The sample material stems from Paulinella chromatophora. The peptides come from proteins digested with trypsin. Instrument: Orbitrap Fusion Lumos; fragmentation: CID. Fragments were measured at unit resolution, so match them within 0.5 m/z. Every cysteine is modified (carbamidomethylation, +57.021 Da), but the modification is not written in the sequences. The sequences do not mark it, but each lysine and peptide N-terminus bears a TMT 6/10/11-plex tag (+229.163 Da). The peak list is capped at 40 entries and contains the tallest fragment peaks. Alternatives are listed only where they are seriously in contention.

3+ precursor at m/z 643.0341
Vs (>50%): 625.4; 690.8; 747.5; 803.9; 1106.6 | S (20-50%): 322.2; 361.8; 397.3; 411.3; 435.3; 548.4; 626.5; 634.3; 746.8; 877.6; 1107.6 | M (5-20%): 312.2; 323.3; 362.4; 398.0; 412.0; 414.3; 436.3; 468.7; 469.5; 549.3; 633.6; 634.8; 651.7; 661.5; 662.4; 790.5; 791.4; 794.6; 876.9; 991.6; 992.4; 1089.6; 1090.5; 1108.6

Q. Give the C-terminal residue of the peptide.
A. Arginine, written R.

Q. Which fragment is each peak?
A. y2 at 322.2, y3 at 435.3, y4 at 548.4, y5 at 661.5, y6 at 790.5, y8 at 991.6, y9 at 1106.6, y11^2 at 651.7, b2 at 414.3, b4 at 625.4, b5^2 at 361.8, b6^2 at 411.3, b7^2 at 468.7, b10^2 at 634.3, b11^2 at 690.8, b12^2 at 746.8, b13^2 at 803.9, b14^2 at 876.9, y9-NH3 at 1089.6, b13-H2O^2 at 794.6, y3 isotope at 436.3, b4 isotope at 626.5, y8 isotope at 992.4, y9-NH3 isotope at 1090.5, y9 isotope at 1107.6

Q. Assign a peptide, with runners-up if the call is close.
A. ALPNPVDSNEILLFR (confident)

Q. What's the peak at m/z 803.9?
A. Ion: b13^2. m/z: 803.9. Corresponds to the first 13 residues (ALPNPVDSNEILL), charge 2+.

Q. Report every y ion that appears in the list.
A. y2, y3, y4, y5, y6, y8, y9 and y11.